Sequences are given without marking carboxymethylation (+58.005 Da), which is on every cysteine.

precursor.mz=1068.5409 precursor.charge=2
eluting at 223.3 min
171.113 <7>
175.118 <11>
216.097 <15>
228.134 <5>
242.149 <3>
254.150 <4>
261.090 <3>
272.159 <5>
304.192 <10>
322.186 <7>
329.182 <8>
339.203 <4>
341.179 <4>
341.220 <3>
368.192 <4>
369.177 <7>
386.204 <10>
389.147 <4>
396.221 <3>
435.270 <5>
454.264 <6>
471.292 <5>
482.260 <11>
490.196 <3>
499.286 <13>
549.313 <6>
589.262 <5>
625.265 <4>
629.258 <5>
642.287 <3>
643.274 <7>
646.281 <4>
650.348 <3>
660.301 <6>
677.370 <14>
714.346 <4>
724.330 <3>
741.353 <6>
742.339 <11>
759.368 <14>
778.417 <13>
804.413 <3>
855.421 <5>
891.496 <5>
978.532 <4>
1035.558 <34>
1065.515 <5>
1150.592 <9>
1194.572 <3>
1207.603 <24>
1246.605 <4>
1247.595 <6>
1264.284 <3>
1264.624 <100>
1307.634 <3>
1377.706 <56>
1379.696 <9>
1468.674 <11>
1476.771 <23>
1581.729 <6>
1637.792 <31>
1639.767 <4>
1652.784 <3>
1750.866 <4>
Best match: GITNLCVIGGDGSLTGANLFR
Reliability: 0.70
Also possible: GITNLCVIGGDGSLTGANIFR, probability 0.30
These differ only by I and L, which have the same mass.
Marked peaks (top candidate):
| m/z | ion |
|---|---|
| 175.118 | y1 |
| 322.186 | y2 |
| 435.270 | y3 |
| 549.313 | y4 |
| 677.370 | y6 |
| 778.417 | y7 |
| 891.496 | y8 |
| 978.532 | y9 |
| 1035.558 | y10 |
| 1207.603 | y12 |
| 1264.624 | y13 |
| 1377.706 | y14 |
| 1476.771 | y15 |
| 1637.792 | y16 |
| 1750.866 | y17 |
| 171.113 | b2 |
| 272.159 | b3 |
| 386.204 | b4 |
| 499.286 | b5 |
| 660.301 | b6 |
| 759.368 | b7 |
| 1246.605 | y13-18 |
| 1247.595 | y13-17 |
| 254.150 | b3-18 |
| 368.192 | b4-18 |
| 369.177 | b4-17 |
| 482.260 | b5-17 |
| 642.287 | b6-18 |
| 643.274 | b6-17 |
| 741.353 | b7-18 |
| 742.339 | b7-17 |
| 855.421 | b8-17 |
| 471.292 | a5 |
| 216.097 | int(TN) |
| 228.134 | int(NL) |
| 261.090 | int(CV) |
| 329.182 | int(ITN) |
| 389.147 | int(NLC) |
| 490.196 | int(TNLC) |

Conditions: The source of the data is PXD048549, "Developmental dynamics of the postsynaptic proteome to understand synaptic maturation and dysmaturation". Species in the dataset: Callithrix jacchus and Mus musculus. Peptides were generated by digestion with trypsin. Acquisition details: instrument Q Exactive HF-X, fragmentation HCD.